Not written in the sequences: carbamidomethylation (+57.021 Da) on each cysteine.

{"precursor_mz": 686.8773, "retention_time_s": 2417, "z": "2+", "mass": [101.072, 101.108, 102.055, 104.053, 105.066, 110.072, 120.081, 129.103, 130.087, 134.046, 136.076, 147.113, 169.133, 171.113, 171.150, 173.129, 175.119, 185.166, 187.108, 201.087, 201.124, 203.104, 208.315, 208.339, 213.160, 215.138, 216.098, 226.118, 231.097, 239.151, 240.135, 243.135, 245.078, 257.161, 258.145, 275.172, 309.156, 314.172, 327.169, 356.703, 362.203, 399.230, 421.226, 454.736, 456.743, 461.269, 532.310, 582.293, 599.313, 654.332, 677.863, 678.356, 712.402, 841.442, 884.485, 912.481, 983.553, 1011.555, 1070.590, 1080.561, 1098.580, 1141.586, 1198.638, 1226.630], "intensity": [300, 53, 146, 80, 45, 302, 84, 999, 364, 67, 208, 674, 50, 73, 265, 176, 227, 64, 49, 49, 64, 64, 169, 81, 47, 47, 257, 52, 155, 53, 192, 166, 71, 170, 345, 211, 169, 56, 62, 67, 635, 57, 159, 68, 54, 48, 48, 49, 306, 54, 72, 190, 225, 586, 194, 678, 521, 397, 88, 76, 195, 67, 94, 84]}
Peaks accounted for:
  147.113 y1 +K
  275.172 y2 +Q
  362.203 y3 +S
  461.269 y4 +V
  532.310 y5 +A
  399.230 b3 +RLE
  599.313 b5 +AE
  712.402 b6 +L
  356.703 b6(2+)
  841.442 b7 +E
  421.226 b7(2+)
  912.481 b8 +A
  456.743 b8(2+)
  1011.555 b9 +V
  1098.580 b10 +S
  1226.630 b11 +Q
  129.103 y1-H2O
  130.087 y1-NH3
  257.161 y2-H2O
  258.145 y2-NH3
  1198.638 y11-H2O
  582.293 b5-NH3
  1080.561 b10-H2O
  884.485 a8
  983.553 a9
  1070.590 a10
  677.863 precursor-H2O(2+)
  678.356 precursor-NH3(2+)
  171.113 int AV
  187.108 int VS
  201.087 int EA
  215.138 int LE-CO
  216.098 int SQ
  243.135 int LE
  314.172 int LEA
  101.072 imm(Q)
  101.108 imm(K)
  102.055 imm(E)
Putative peptide: RLEAELEAVSQK
How sure: 99%
Chemical formula: C58H101N17O21; Monoisotopic mass: 1371.7358 Da; Explained intensity: 75%; Measured neutral mass: 1371.740 Da

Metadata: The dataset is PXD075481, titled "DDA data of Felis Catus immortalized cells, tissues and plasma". Origin (species): Felis catus. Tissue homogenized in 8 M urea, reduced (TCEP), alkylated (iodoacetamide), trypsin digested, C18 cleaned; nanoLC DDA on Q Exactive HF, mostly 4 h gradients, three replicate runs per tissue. Experimental condition: material: brain tissue; health: healthy. Enzyme used for proteolysis: trypsin. Fragment spectra were generated by HCD and measured on Q Exactive HF.